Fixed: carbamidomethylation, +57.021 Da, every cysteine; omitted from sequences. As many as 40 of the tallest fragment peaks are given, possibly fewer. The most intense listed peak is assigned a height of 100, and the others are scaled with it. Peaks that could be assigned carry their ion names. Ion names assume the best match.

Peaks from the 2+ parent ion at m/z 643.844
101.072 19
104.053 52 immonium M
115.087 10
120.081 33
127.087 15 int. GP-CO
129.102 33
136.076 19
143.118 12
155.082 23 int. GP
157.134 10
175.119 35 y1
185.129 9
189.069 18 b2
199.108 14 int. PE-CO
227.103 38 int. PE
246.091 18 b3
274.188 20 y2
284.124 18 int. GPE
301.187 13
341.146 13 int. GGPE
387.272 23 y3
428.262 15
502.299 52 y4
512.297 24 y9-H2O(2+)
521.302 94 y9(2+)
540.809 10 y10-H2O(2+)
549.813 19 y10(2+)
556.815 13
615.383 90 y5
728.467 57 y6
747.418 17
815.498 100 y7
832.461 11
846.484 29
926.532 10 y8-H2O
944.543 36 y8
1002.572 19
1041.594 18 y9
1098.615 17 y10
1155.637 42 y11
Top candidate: MGGPESLLDIVR, probability 0.99
Modified residues: none | Calculated mass: 1285.6700 Da | Neutral mass: 1285.673 Da | Residues whose order the peaks leave open: none

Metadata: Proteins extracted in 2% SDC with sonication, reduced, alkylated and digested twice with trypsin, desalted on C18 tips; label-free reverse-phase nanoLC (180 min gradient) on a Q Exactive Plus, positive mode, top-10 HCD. Digested with trypsin. Acquired with HCD fragmentation.